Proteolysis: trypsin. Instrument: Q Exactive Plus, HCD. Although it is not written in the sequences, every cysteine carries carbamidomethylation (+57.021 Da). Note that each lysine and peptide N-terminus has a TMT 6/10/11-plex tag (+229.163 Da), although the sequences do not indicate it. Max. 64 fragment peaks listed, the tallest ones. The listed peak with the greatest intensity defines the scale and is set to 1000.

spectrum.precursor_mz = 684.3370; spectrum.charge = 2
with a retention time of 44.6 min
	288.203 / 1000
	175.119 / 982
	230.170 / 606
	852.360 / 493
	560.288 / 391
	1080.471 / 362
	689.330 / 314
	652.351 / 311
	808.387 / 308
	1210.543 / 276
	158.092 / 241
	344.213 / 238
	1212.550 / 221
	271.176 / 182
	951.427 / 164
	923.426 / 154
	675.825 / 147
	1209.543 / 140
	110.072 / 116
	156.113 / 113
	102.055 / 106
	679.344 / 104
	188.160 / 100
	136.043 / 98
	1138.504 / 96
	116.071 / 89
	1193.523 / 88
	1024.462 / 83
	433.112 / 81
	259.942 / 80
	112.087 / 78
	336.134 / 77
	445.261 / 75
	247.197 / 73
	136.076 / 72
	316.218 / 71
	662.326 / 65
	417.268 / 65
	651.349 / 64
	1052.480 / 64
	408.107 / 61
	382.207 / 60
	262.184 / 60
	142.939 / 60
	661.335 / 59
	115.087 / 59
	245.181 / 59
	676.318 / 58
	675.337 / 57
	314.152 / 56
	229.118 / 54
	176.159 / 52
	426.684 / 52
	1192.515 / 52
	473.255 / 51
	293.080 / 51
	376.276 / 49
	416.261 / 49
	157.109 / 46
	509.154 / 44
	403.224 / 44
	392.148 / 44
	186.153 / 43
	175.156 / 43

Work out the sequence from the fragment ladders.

The precursor m/z of 684.3370 at charge 2+ translates to a neutral mass of 1366.659 Da.

The y ladder begins at 19.018 (water plus a proton) and is read from the C-terminus:
y1 175.119: +156.101 = R
y2 288.203: +113.084 = L/I
y ion 679.344: +391.141 = a gap, left open
y ion 808.387: +129.043 = E
y ion 1024.462: +216.075 = maybe D + T, or E + S; order not shown
Step from the last y ion to MH+: 343.20 = N with the terminal +229.16

b fragments, read from the N-terminus, starting with one proton (1.007):
b1 344.213: +343.206 = N with the terminal +229.16
b2 445.261: +101.048 = T
b3 560.288: +115.027 = D
b4 689.330: +129.042 = E
b5 852.360: +163.030 = M(+31.99)
b6 951.427: +99.067 = V
b7 1080.471: +129.044 = E
From the last b ion up to MH+ less water: 269.19 = maybe L/I + R; order not shown

Matched to NTDEM[Dioxidation]VELR, 1366.660 Da calc. Caveat: nothing in these steps tells L from I.

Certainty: 90%
Fragment matches:
288.203 y2
175.119 y1
230.170 whole tag
852.360 b5
560.288 b3
1080.471 b7
689.330 b4
808.387 y6
158.092 y1-NH3
344.213 b1
271.176 y2-NH3
951.427 b6
675.825 p-NH3^2
102.055 imm(E)
679.344 y5
1024.462 y8
112.087 imm(R-NH3)
445.261 b2
316.218 a1
417.268 a2
1052.480 a7
408.107 internal DEM[Dioxidation]
661.335 y5-H2O
675.337 p-H2O^2
229.118 internal VE
293.080 internal EM[Dioxidation]
157.109 y1-H2O
509.154 internal TDEM[Dioxidation]
392.148 internal EM[Dioxidation]V